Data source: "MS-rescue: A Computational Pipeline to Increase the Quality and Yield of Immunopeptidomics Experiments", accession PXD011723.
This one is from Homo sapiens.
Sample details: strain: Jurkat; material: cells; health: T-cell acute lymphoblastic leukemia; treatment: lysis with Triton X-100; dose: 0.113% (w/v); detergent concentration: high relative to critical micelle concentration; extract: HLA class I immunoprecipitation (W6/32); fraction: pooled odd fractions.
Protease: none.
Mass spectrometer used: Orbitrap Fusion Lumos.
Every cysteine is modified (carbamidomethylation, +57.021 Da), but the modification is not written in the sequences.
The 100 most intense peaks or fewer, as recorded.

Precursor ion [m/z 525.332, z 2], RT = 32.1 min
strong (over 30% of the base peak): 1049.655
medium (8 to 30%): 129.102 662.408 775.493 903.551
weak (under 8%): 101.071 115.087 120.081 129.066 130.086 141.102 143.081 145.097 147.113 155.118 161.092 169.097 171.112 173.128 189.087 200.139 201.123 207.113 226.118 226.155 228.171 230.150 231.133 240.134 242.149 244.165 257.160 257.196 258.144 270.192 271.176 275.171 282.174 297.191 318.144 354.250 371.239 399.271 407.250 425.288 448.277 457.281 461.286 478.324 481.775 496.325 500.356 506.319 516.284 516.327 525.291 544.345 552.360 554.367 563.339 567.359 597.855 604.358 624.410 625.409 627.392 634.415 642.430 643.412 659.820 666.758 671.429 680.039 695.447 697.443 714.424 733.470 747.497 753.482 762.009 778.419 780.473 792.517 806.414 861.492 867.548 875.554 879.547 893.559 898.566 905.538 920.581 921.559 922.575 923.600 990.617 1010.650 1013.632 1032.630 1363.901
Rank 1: RLHVGVLQK, 0.99
PTMs: none; Formula: C47H84N16O11; Calculated mass: 1048.6505 Da; Explained intensity: 75%; Bond coverage: 8 of 8; Organism: Homo sapiens
Assigned peaks: 1049.655: prec; 129.102: y1-H2O; 775.493: b7; 903.551: b8; 662.408: b6; 747.497: a7; 634.415: a6; 875.554: a8; 147.113: y1; 258.144: y2-NH3; 275.171: y2; 506.319: b4; 544.345: y5; 257.160: y2-H2O; 101.071: immonium Q; 130.086: y1-NH3; 282.174: b5^2; 643.412: y6; 516.327: prec-H2O^2; 407.250: b3; 563.339: b5; 244.165: y4^2; 478.324: a4; 780.473: y7; 893.559: y8; 270.192: b2
Looks chimeric with: STFSGGRIPK/2 at m/z 525.29, with 189.087: b2; 627.392: y6; 714.424: y7; 806.414: b8; 861.492: y8